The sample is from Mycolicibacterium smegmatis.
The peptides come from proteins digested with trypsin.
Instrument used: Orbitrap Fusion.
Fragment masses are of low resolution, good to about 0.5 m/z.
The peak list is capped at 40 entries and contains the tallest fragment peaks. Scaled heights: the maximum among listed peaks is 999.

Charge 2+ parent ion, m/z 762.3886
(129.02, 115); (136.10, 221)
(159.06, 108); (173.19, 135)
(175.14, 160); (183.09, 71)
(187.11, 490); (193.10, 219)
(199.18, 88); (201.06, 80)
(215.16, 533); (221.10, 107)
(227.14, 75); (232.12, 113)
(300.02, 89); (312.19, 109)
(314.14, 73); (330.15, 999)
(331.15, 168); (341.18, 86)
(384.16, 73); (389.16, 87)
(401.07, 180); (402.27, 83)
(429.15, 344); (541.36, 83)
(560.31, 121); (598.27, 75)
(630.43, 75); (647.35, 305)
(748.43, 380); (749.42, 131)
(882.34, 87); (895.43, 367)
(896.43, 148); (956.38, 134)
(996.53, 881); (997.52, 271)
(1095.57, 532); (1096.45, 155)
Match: DVDVVTFTGSTAVGR
Certainty: high
Modifications: none
Theoretical neutral mass: 1522.7627 Da
Mass error: -0.1 ppm
Intensity explained: 74%
Cleavages seen: 10 of 14
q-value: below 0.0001
Measured neutral mass: 1522.763 Da
Peaks accounted for:
(129.02, 115) = n/a; (136.10, 221) = n/a
(159.06, 108) = n/a; (173.19, 135) = n/a
(175.14, 160) = y1; (183.09, 71) = n/a
(187.11, 490) = a2; (193.10, 219) = n/a
(199.18, 88) = n/a; (201.06, 80) = n/a
(215.16, 533) = b2; (221.10, 107) = n/a
(227.14, 75) = n/a; (232.12, 113) = y2
(300.02, 89) = n/a; (312.19, 109) = b3-H2O
(314.14, 73) = y3-NH3; (330.15, 999) = b3
(331.15, 168) = n/a; (341.18, 86) = n/a
(384.16, 73) = y4-H2O; (389.16, 87) = n/a
(401.07, 180) = n/a; (402.27, 83) = y4
(429.15, 344) = b4; (541.36, 83) = n/a
(560.31, 121) = n/a; (598.27, 75) = y12 2+
(630.43, 75) = y7-NH3; (647.35, 305) = y7
(748.43, 380) = y8; (749.42, 131) = y8 13C
(882.34, 87) = n/a; (895.43, 367) = y9
(896.43, 148) = y9 13C; (956.38, 134) = n/a
(996.53, 881) = y10; (997.52, 271) = y10 13C
(1095.57, 532) = y11; (1096.45, 155) = y11 13C